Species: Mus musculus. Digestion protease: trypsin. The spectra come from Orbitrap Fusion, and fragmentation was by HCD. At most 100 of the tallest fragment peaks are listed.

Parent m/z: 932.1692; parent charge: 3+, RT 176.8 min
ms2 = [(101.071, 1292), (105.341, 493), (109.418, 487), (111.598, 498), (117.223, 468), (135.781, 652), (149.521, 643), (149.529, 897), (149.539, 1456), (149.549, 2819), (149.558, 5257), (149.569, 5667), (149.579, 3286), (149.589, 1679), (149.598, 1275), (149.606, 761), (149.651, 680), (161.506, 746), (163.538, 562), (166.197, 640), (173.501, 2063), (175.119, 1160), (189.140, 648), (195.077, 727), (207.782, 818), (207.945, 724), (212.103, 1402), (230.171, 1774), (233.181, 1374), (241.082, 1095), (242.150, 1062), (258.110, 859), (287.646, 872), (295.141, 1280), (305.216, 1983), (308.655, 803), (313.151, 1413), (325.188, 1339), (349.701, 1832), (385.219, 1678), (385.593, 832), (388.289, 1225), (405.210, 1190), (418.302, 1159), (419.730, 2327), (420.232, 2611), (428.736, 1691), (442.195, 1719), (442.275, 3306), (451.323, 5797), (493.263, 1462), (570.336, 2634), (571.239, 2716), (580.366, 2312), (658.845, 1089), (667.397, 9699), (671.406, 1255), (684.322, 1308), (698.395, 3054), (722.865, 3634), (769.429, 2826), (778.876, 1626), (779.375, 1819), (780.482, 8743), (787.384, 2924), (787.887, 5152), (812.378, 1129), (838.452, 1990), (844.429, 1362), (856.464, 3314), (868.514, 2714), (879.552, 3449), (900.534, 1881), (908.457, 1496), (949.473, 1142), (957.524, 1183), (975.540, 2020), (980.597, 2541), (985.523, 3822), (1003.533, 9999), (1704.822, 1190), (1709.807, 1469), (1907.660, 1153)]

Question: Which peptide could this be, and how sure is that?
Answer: (tmtpro)-HQQASFPSQEELQTVISEK(tmtpro)
Match confidence: 99%

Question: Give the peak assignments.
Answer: 101.071 Q immonium, 242.150 internal-LQ, 258.110 internal-QE, 295.141 internal-PSQ-18, 305.216 cleaved tag, 313.151 internal-PSQ, 349.701 b3^2, 385.219 b4^2, 419.730 b5-18^2, 428.736 b5^2, 442.195 internal-PSQE, 442.275 b1, 451.323 y1, 493.263 b6-18^2, 570.336 b2, 571.239 internal-PSQEE, 580.366 y2, 667.397 y3, 684.322 internal-PSQEEL, 698.395 b3, 722.865 b10^2, 769.429 b4, 778.876 b11-17^2, 779.375 b11-17^2 13C, 780.482 y4, 787.384 b11^2, 787.887 b11^2 13C, 838.452 b5-18, 856.464 b5, 879.552 y5, 949.473 b14-18^2, 975.540 a6, 980.597 y6, 985.523 b6-18, 1003.533 b6

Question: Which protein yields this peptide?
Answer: Kinectin (Ktn1, Q61595), residues 962 to 980 (other genes whose proteins hold it: 1).

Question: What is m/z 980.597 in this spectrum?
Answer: The annotation at m/z 980.597 is y6, which stands for the last 6 residues (TVISEK), charge 1+.